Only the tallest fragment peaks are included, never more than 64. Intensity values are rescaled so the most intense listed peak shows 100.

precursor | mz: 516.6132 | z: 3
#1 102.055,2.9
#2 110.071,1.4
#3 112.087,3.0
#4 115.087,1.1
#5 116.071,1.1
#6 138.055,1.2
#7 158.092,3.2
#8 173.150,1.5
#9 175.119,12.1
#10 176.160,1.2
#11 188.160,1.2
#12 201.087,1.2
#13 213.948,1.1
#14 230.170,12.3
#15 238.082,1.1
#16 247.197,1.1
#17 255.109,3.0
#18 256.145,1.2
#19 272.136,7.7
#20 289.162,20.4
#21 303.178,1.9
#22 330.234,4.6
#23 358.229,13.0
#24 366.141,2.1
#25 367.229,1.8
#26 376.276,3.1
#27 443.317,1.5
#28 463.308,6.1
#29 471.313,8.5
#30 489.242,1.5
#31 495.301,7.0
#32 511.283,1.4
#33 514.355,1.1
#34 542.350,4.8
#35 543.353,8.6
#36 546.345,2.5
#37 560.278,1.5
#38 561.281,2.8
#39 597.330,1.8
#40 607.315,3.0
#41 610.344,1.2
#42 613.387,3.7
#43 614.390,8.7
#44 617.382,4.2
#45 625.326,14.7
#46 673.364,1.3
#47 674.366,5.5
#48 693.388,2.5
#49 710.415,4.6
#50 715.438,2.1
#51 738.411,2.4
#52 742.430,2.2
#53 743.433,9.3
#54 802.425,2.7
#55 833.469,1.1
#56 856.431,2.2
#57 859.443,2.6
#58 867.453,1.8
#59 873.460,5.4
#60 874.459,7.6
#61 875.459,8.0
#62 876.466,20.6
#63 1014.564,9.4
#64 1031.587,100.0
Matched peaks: 625.326 is b4 | 230.170 is whole tag | 463.308 is y2 | 710.415 is a5 | 617.382 is y4-64 | 376.276 is y1 | 607.315 is b4-18 | 102.055 is imm. E | 546.345 is y3-64 | 738.411 is b5 | 597.330 is a4 | 867.453 is b6 | 367.229 is b1 | 511.283 is b3 | 110.071 is imm. H | 256.145 is b3^2 | 610.344 is y3
Call: (+229.16)-HGSNIEAM(+15.99)SK(+229.16)
Reliability: probable, 90%
Chemical formula: C59[13C]8H112N16[15N]2O21S
Theoretical neutral mass: 1546.8179 Da
Error: -0.1 ppm
Share of listed intensity explained: 17%
Cleavages seen: 8 of 9
Source protein: Acetyl-CoA acetyltransferase, cytosolic (ACAT2, Q9BWD1)
Residues: 224-233
Taxon: Homo sapiens
Order not shown by the fragments: G2-S3

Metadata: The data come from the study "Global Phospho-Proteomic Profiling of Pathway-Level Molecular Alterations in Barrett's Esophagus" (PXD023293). The sample was taken from Homo sapiens. The sample: material: esophageal biopsy; multiplexed: Barrett's esophagus, paired adjacent normal and non-Barrett's control biopsies. Protease used: trypsin. MS/MS acquired on Q Exactive HF-X. These are deconvoluted peaks, so an ion of higher charge, the precursor included, can appear at its 1+ m/z.